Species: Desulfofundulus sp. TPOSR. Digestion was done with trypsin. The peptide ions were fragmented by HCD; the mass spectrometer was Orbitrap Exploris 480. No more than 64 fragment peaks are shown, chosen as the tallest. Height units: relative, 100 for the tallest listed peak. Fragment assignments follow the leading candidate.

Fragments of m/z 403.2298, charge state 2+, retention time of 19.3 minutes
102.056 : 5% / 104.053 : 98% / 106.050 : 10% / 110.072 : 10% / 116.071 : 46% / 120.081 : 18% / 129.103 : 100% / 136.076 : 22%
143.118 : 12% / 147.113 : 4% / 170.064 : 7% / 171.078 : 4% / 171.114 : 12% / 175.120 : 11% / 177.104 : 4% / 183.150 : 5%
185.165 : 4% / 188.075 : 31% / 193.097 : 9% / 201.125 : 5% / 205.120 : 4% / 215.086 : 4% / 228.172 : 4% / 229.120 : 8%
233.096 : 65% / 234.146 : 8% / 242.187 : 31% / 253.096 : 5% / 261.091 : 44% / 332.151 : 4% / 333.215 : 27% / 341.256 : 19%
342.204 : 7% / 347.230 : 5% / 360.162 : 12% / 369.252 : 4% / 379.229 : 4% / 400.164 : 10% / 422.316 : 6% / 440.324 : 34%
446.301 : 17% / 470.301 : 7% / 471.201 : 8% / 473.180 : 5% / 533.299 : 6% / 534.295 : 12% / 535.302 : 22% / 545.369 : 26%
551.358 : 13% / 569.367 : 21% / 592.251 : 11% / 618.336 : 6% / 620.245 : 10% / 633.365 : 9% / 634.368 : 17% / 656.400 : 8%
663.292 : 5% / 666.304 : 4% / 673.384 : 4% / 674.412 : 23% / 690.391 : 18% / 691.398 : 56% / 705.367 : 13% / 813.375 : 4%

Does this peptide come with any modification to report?
No modification to report.

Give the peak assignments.
- y1+, 106.05
- y2+, 205.12
- y3+, 333.22
- y4+, 446.30
- y5+, 545.37
- y6+, 674.41
- b2+, 261.09
- b3+, 360.16
- y6-H2O+, 656.40
- a2+, 233.10
- internal VLK, 341.26
- internal EVL, 342.20
- internal VLKV, 440.32
- internal EVLK, 470.30
- immonium E, 102.06
- immonium M, 104.05

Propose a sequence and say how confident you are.
1. MEVLKVS (near certain)

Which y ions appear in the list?
y1, y2, y3, y4, y5 and y6.

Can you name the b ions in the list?
b2 and b3.

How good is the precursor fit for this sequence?
That is an error of +4.4 ppm, since the calculated m/z is 403.2280.

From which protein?
Stage V sporulation protein SpoVS (spoVS, A0A6N7ITH4, Desulfofundulus thermobenzoicus), residues 1 to 7 (other genes whose proteins hold it: 1).